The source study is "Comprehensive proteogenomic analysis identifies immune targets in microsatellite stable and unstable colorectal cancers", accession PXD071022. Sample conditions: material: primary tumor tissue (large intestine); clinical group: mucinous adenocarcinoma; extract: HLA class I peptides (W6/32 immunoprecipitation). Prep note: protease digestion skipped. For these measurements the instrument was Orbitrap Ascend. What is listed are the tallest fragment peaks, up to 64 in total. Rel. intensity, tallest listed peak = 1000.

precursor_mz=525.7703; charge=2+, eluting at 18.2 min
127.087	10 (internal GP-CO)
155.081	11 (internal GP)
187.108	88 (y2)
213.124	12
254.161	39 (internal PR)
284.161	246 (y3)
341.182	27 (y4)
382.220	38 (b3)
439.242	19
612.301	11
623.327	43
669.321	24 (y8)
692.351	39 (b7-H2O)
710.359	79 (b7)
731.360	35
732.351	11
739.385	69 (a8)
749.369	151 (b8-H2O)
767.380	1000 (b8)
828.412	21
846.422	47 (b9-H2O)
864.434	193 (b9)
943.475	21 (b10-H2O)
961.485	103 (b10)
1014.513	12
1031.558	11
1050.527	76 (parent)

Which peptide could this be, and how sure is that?
QPRAGEAGPPA
ID confidence: 98%
Other candidates: -

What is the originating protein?
Heparan-sulfate 6-O-sulfotransferase 3 (HS6ST3, Q8IZP7), residues 40 to 50.

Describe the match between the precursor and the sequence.
The computed m/z is 525.7700; the error is therefore +0.6 ppm.